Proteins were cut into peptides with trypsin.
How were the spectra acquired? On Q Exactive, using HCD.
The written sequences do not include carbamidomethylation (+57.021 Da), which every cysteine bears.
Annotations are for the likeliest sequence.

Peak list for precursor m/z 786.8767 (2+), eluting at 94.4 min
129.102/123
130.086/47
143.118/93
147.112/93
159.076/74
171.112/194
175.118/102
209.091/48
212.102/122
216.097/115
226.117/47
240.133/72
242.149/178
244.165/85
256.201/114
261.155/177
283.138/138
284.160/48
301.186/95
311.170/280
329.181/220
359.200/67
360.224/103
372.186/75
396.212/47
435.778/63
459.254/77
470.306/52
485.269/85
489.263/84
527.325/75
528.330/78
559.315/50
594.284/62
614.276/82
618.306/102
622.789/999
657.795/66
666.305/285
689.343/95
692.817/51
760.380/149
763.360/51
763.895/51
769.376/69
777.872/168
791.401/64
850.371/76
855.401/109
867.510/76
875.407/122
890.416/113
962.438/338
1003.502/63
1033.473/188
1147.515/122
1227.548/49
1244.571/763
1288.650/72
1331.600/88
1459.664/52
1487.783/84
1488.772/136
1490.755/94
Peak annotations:
147.112: y1
261.155: y2
360.224: y3
489.263: y4
618.306: y5
689.343: y6
760.380: y7
875.407: y8
962.438: y9
1033.473: y10
1147.515: y11
1244.571: y12
622.789: y12^2
1331.600: y13
666.305: y13^2
1459.664: y15
171.112: b2
242.149: b3
329.181: b4
129.102: y1-H2O
130.086: y1-NH3
1227.548: y12-NH3
614.276: y12-NH3^2
657.795: y13-NH3^2
692.817: y14-H2O^2
311.170: b4-H2O
594.284: b7-NH3
143.118: a2
301.186: a4
777.872: precursor-H2O^2
159.076: int AS
212.102: int PN
216.097: int GAS
283.138: int PNA
Hits:
* IGASPNASDAAEEVNK, confident
Molecular formula: C64H105N19O27 | Calculated mass: 1571.7427 Da | Precursor error: -2.5 ppm | Matched intensity: 73% | Cleavages seen: 15 of 15 | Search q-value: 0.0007 | Measured neutral mass: 1571.739 Da | Stretches of unproven order: none